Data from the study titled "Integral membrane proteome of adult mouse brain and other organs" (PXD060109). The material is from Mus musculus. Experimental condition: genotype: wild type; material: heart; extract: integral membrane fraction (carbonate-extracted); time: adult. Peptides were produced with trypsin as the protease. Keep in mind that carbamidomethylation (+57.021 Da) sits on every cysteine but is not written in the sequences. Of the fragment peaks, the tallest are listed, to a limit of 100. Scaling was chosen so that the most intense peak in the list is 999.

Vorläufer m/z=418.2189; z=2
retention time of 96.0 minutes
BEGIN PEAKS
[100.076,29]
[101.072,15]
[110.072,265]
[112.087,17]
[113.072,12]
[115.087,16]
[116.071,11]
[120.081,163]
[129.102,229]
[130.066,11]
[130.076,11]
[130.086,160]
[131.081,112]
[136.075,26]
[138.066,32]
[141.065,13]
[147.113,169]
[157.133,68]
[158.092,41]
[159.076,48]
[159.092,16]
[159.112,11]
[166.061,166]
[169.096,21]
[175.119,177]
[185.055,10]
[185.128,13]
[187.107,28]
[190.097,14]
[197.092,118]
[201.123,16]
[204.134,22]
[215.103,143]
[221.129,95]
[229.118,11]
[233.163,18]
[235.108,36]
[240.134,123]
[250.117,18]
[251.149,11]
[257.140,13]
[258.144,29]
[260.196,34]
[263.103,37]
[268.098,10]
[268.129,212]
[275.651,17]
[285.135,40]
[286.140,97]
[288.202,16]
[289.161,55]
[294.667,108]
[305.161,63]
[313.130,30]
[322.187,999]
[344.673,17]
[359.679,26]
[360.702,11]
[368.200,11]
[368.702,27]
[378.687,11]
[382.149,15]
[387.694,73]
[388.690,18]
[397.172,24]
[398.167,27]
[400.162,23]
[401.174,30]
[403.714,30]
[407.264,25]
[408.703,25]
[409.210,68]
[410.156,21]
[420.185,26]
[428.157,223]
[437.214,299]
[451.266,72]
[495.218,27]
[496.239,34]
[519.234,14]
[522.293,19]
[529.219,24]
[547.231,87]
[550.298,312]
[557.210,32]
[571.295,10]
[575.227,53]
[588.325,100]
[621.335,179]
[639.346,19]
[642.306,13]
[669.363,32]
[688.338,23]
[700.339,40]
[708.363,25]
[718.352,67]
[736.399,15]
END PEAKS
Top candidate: [Formyl]-VSAIDFR
Est. probability: 0.50
Could also be: VS[Formyl]AIDFR (0.40)
Positional isomers that this scan does not fully resolve.
Protein's organism: Mus musculus
Measured neutral mass: 834.423 Da
Annotated peaks, assuming the first: 100.076 (a1+), 112.087 (Imm-R-NH3), 120.081 (Imm-F), 131.081 (internal SA-CO), 141.065 (internal SA-H2O), 157.133 (internal AI-CO), 158.092 (y1-NH3+), 159.076 (internal SA), 175.119 (y1+), 185.128 (internal AI), 187.107 (a2+), 197.092 (b2-H2O+), 201.123 (internal ID-CO), 215.103 (b2+), 229.118 (internal ID), 235.108 (internal DF-CO), 258.144 (a3+), 263.103 (internal DF), 268.129 (b3-H2O+), 275.651 (y4++), 286.140 (b3+), 305.161 (y2-NH3+), 322.187 (y2+), 409.210 (precursor-H2O++), 420.185 (y3-NH3+), 437.214 (y3+), 496.239 (b5-H2O+), 550.298 (y4+), 621.335 (y5+), 708.363 (y6+)